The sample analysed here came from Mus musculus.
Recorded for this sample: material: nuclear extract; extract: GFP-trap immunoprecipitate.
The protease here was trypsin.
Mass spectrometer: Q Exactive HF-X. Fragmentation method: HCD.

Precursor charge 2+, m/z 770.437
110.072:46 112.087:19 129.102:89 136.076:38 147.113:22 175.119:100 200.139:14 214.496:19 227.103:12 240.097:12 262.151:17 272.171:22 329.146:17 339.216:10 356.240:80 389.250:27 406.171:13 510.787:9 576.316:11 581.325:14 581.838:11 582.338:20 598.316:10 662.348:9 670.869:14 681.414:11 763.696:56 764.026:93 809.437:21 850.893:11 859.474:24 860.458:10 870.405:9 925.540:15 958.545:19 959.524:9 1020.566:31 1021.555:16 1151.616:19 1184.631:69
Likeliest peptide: AKRPEVPFPEITR [0.99]
Matched intensity: 45%; Backbone bonds with an ion: 7 of 12; From protein: High mobility group protein 20A (Hmg20a, Q9DC33); Taxon: Mus musculus; Precursor neutral mass: 1538.859 Da; Stretches of unproven order: A1-K2, P4-E5, P7-F8, P9-E10, I11-T12
Assignments:
112.087 → Imm-R-17
175.119 → y1
200.139 → b2
227.103 → int PE
339.216 → b3-17
356.240 → b3
389.250 → y3
576.316 → b10(2+)
582.338 → b5
598.316 → y5-17
662.348 → y11-17(2+)
670.869 → y11(2+)
681.414 → b6
859.474 → y7
925.540 → b8
958.545 → y8
1151.616 → b10
1184.631 → y10